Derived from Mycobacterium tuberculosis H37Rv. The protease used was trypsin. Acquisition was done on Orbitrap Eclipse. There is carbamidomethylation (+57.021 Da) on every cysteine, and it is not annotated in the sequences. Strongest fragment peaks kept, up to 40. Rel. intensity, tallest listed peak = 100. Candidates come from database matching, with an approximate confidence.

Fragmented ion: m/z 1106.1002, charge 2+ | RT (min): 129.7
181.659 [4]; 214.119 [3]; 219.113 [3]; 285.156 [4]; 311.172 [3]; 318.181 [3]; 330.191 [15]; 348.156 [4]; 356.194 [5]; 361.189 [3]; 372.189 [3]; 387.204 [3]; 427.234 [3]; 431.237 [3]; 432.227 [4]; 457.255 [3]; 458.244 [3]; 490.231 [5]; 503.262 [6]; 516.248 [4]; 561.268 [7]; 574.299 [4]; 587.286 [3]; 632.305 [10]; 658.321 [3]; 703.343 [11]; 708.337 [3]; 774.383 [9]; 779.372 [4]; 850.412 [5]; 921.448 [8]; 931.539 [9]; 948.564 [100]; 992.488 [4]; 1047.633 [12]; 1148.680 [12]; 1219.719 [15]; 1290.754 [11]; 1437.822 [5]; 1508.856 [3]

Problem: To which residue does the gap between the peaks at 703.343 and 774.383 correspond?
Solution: The separation is 71.040, consistent with alanine (A) at residue mass 71.037.

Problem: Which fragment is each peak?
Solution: 431.237 [y4], 948.564 [y9], 1047.633 [y10 +V], 1148.680 [y11 +T], 1219.719 [y12 +A], 1290.754 [y13 +A], 1437.822 [y14 +F], 1508.856 [y15 +A], 214.119 [b3 +AAA], 285.156 [b4 +A], 356.194 [b5 +A], 503.262 [b6 +F], 632.305 [b7 +E], 703.343 [b8 +A], 774.383 [b9 +A], 921.448 [b10 +F], 992.488 [b11 +A], 931.539 [y9-NH3], 219.113 [AF internal], 348.156 [AFE internal], 361.189 [AAAF internal]

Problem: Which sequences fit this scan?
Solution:
1. AAAAAFEAAFAATVPPPLIAANR 0.99

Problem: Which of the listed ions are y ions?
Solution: y4, y9, y10, y11, y12, y13, y14 and y15.

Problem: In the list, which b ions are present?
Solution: b3, b4, b5, b6, b7, b8, b9, b10 and b11.

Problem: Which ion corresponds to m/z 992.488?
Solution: The peak at m/z 992.488 comes from b11, that is, the first 11 residues (AAAAAFEAAFA), charge 1+.

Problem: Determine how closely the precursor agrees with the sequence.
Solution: The computed m/z is 1106.0997; the error is therefore +0.5 ppm.